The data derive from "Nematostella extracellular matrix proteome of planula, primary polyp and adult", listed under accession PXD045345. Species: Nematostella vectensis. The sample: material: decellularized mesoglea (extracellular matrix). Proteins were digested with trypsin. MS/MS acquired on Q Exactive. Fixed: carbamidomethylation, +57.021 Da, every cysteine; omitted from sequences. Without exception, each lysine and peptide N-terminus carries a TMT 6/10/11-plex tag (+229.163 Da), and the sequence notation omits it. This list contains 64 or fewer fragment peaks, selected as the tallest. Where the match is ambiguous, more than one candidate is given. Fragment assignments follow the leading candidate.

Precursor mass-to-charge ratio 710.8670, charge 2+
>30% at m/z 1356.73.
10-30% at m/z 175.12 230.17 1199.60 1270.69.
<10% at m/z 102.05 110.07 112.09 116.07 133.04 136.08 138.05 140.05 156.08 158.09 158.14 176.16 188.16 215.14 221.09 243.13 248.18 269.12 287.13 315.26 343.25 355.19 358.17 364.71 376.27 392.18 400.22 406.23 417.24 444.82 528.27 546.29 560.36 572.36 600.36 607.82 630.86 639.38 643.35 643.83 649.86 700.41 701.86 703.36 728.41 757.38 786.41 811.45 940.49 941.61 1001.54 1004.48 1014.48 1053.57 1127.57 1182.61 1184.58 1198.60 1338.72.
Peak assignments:
mz,ion
175.12,y1
417.24,y3
546.29,y4
343.25,b1
600.36,b3
728.41,b4
1004.48,b6
158.09,y1-NH3
287.13,y2-NH3
400.22,y3-NH3
528.27,y4-H2O
757.38,y6-CH4SO
1014.48,y8-CH4SO
811.45,b5-CH4SO
940.49,b6-CH4SO
1053.57,b7-CH4SO
1182.61,b8-CH4SO
315.26,a1
572.36,a3
700.41,a4
701.86,p-H2O²⁺
102.05,imm E
112.09,imm R-NH3
230.17,intact tag
Shortlist: {"IQEQM(ox)ELER": 0.99}
Elemental formula: C56[13C]4H102N15[15N]O21S; Precursor mass error: -2.5 ppm; Bonds covered: 6 of 8; Source protein: Uncharacterized protein (NEMVEDRAFT_v1g171362, A7SJR5); Taxon: Nematostella vectensis; Neutral mass: 1419.719 Da